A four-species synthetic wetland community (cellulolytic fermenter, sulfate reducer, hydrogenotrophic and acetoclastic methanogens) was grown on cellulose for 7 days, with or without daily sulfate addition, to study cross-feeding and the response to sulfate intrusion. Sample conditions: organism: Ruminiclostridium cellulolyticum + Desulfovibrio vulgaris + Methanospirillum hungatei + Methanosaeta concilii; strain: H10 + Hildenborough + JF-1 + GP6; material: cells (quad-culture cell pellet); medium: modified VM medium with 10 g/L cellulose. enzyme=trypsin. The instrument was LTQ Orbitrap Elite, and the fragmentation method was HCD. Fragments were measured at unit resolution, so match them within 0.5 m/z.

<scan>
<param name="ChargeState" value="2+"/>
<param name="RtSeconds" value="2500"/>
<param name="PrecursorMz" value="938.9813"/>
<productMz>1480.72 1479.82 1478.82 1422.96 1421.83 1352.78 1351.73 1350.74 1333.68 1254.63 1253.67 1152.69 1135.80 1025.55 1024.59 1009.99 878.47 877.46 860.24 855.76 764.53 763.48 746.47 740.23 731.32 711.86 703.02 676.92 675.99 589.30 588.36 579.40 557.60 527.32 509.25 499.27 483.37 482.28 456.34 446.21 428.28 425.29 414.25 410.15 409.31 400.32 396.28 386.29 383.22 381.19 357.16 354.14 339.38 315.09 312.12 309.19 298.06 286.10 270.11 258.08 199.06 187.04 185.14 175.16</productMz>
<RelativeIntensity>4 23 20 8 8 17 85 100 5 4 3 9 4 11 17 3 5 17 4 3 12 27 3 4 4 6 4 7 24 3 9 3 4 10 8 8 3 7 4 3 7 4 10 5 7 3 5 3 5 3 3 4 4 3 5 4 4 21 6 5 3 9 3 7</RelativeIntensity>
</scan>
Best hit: GQ[Deamidated]VLGAPTQFNPSGIAYR - 0.98
Mods: deamidation on Q2; Molecular formula: C84H129N23O26; Calculated mass: 1875.9479 Da; Error: +0.1 ppm; Share of listed intensity explained: 73%; Bond coverage: 13 of 17; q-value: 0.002; Measured neutral mass: 1875.948 Da
Assigned peaks: 175.16 y1 +R; 409.31 y3 +AY; 579.40 y5 +GI; 763.48 y7 +PS; 877.46 y8 +N; 1024.59 y9 +F; 1152.69 y10 +Q; 1253.67 y11 +T; 1350.74 y12 +P; 675.99 y12^2; 1421.83 y13 +A; 1478.82 y14 +G; 187.04 b2 +GQ[Deamidated]; 286.10 b3 +V; 456.34 b5 +LG; 527.32 b6 +A; 746.47 y7-NH3; 1333.68 y12-NH3; 381.19 b4-H2O; 509.25 b6-H2O; 428.28 a5; 499.27 a6; 764.53 y7 M+1; 878.47 y8 M+1; 1025.55 y9 M+1; 1351.73 y12 M+1; 1422.96 y13 M+1; 1479.82 y14 M+1